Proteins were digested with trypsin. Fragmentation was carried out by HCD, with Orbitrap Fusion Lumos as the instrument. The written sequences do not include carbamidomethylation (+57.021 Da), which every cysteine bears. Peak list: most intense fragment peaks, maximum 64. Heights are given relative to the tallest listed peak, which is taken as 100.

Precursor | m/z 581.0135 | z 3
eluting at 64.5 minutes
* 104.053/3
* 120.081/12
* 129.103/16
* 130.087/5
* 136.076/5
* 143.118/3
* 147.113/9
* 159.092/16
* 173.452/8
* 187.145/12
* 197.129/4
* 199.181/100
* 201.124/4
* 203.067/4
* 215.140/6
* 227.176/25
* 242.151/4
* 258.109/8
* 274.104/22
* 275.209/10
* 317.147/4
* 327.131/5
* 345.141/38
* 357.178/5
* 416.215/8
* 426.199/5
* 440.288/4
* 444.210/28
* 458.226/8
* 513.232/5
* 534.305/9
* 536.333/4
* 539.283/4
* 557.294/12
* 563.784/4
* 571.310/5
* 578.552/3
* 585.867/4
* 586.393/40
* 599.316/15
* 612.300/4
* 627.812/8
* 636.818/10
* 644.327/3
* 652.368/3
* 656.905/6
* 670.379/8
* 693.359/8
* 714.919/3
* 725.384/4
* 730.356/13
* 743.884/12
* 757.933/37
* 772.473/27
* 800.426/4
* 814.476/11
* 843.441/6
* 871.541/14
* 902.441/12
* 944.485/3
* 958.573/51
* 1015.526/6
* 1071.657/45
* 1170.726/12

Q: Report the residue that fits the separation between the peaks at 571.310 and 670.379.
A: The step is 99.069; valine (V) has residue mass 99.068 and matches it.

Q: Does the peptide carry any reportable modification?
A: No reportable modification.

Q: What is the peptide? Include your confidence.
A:
* LLSDAAVISVWPTIKK | secure, 99%

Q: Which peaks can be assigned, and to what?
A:
| m/z | ion |
|---|---|
| 147.113 | y1 |
| 275.209 | y2 |
| 586.393 | y5 |
| 772.473 | y6 |
| 871.541 | y7 |
| 958.573 | y8 |
| 1071.657 | y9 |
| 536.333 | y9^2 |
| 1170.726 | y10 |
| 585.867 | y10^2 |
| 656.905 | y12^2 |
| 757.933 | y14^2 |
| 814.476 | y15^2 |
| 227.176 | b2 |
| 571.310 | b6 |
| 670.379 | b7 |
| 129.103 | y1-18 |
| 130.087 | y1-17 |
| 652.368 | b7-18 |
| 199.181 | a2 |
| 187.145 | int TI-28 |
| 197.129 | int TI-18 |
| 201.124 | int LS |
| 203.067 | int SD |
| 215.140 | int TI |
| 242.151 | int AAV |
| 258.109 | int DAA |
| 274.104 | int SDA |
| 345.141 | int SDAA |
| 357.178 | int DAAV |
| 440.288 | int PTIK |
| 159.092 | imm W |

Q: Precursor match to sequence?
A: By calculation the m/z is 581.0135, which means an error of +0.1 ppm.